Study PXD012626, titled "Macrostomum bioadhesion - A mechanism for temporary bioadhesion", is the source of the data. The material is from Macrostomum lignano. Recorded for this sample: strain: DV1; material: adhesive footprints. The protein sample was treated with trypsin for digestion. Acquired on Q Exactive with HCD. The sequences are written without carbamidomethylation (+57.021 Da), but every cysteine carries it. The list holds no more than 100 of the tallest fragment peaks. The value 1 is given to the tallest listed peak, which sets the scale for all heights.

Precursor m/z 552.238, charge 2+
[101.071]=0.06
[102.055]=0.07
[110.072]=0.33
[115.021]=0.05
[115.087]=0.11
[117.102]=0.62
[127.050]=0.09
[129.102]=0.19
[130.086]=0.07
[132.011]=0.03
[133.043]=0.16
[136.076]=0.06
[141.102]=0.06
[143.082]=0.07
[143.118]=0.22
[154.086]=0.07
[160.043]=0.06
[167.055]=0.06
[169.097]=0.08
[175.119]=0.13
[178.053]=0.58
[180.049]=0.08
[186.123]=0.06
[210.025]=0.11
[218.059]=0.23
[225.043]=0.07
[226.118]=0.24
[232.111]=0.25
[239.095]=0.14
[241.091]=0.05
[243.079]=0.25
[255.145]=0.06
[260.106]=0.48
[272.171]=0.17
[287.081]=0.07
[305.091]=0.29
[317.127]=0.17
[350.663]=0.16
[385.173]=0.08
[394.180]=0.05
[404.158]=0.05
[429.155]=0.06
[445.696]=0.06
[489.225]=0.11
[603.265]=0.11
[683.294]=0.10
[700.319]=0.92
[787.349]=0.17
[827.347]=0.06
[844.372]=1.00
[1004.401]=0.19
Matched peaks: y1 175.119, y2 272.171, y4 489.225, y5 603.265, y6 700.319, y6 2+ 350.663, y7 787.349, y7 2+ 394.180, y8 844.372, y9 1004.401, b2 260.106, b3 317.127, b4 404.158, y2-NH3 255.145, y6-NH3 683.294, y7-H2O 2+ 385.173, y8-NH3 827.347, a2 232.111, internal CG 218.059, internal CGS-H2O 287.081, internal CGS 305.091, internal PNGC 429.155, imm. C(cam) 133.043
Hits: {"VCGSPNGCPR": "99%"}
Modified residues: only the fixed ones
Elemental formula: C42H70N16O15S2
Matched intensity: 56%
Backbone bonds with an ion: 8 of 9
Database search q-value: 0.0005
Residues the ladder does not order: G7-C8